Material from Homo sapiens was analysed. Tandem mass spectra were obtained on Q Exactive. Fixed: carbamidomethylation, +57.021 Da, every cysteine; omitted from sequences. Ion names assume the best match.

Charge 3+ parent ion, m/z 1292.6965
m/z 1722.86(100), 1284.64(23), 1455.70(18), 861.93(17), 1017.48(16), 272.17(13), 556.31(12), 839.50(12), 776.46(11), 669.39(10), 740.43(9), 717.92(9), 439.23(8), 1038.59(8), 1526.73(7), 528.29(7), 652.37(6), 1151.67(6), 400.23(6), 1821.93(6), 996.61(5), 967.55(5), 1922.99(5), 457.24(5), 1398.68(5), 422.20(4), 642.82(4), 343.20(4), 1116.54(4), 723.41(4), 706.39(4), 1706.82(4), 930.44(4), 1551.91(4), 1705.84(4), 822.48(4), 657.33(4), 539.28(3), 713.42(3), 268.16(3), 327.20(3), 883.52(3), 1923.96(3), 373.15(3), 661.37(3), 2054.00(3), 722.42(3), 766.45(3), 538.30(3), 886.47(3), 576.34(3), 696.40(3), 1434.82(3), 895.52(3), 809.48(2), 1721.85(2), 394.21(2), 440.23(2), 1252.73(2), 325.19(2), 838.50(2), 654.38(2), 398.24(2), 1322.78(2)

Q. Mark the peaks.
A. y2 = 272.17, y3 = 400.23, y4 = 528.29, y5 = 657.33, y7 = 930.44, y8 = 1017.48, y9 = 1116.54, y11 = 1284.64, y11++ = 642.82, y12 = 1398.68, y13 = 1455.70, y14 = 1526.73, y16 = 1722.86, y16++ = 861.93, y17 = 1821.93, y18 = 1922.99, y19 = 2054.00, b3 = 343.20, b4 = 457.24, b5 = 556.31, b6 = 669.39, b7 = 740.43, b8 = 839.50, b9 = 967.55, b10 = 1038.59, b11 = 1151.67, b12 = 1252.73, b15 = 1551.91, y16-NH3 = 1705.84, b3-H2O = 325.19, b4-H2O = 439.23, b5-H2O = 538.30, b5-NH3 = 539.28, b6-NH3 = 652.37, b7-H2O = 722.42, b7-NH3 = 723.41, b8-NH3 = 822.48, b14-H2O = 1434.82, int. PVA = 268.16, int. INV = 327.20, int. NVLA = 398.24, b4-H2O isotope = 440.23, y16-NH3 isotope = 1706.82, y18 isotope = 1923.96

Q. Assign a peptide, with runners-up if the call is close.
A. TQINVLAVQAITSLVLSAMTVPVAGNPAVSCLEQQPR
Estimated probability: 99%

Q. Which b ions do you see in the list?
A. b3, b4, b5, b6, b7, b8, b9, b10, b11, b12 and b15.

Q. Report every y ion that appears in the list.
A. y2, y3, y4, y5, y7, y8, y9, y11, y12, y13, y14, y16, y17, y18 and y19.

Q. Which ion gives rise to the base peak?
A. The annotation at m/z 1722.86 is y16, which stands for the last 16 residues (PVAGNPAVSCLEQQPR), charge 1+.

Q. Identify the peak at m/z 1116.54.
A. The ion y9 gives the peak at m/z 1116.54; it corresponds to the last 9 residues (VSCLEQQPR), charge 1+.